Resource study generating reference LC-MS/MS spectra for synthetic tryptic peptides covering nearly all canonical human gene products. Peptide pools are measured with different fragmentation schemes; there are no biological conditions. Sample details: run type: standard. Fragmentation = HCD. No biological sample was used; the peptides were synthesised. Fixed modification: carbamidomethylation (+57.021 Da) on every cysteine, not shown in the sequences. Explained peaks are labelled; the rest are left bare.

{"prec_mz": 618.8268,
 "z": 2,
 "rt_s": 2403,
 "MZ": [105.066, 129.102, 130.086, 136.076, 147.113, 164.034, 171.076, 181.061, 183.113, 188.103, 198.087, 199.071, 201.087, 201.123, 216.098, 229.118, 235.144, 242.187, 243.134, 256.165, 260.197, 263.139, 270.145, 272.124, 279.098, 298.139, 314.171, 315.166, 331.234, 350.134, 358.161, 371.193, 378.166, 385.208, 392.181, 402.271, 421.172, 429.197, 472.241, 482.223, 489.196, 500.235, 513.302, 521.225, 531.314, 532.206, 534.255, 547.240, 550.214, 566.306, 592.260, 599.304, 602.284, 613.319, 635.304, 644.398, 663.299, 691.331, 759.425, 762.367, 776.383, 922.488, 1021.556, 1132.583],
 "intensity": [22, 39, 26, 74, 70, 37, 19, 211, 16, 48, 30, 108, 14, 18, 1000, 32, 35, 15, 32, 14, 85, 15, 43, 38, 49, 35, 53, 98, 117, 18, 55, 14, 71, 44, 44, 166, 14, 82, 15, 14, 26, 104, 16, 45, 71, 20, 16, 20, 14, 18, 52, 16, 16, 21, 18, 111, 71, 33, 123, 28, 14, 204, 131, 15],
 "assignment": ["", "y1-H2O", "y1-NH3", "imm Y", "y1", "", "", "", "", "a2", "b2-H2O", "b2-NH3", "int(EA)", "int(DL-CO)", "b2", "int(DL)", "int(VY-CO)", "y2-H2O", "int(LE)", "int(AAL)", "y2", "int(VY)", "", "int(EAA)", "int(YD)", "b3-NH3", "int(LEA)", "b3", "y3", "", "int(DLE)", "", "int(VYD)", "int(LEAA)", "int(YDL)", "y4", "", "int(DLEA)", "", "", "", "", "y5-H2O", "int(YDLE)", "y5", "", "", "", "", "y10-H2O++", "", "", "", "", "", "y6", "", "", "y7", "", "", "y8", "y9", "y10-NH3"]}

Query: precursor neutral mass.
Subtract 1.00728 from the m/z and multiply the result by 2: 1235.639 Da.

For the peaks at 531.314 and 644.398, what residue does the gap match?
Observed 113.084, residue mass 113.084, matched to leucine or isoleucine (L/I).

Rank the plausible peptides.
SQVYDLEAALK, 0.99

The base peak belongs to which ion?
You are looking at b2 at m/z 216.098, which corresponds to the first 2 residues (SQ), charge 1+.

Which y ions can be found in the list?
y1, y2, y3, y4, y5, y6, y7, y8 and y9.

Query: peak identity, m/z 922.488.
That peak, m/z 922.488, is y8: the last 8 residues (YDLEAALK), charge 1+.